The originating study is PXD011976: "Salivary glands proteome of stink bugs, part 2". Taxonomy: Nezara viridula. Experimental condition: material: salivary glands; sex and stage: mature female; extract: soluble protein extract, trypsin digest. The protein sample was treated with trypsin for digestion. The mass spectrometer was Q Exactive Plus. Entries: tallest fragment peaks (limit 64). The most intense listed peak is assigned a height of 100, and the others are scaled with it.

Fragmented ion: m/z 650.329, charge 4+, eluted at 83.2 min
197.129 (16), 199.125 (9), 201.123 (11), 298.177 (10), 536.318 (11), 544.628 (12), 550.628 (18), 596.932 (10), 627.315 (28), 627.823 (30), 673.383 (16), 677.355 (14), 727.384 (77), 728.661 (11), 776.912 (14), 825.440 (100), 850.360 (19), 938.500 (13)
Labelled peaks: y4 536.318, y5 673.383, y7 938.500, y10++ 627.315, y12++ 727.384, y13++ 776.912, y14++ 825.440, y14+++ 550.628, b2 201.123, b7 850.360, internal VP 197.129, internal PVT 298.177, y10++ M+1 627.823
Candidate: LSNYDQEVPVTVTVDQHHFTIR
Estimated confidence: fairly high, 90%
Formula: C115H176N32O37
Calculated monoisotopic mass: 2597.2874 Da
Matched intensity: 87%
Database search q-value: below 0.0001
Measured neutral mass: 2597.287 Da
Order not fixed by the main ion series: L1-S2, N3-E7, T11-V12, T13-D15, Q16-H17, F19-R22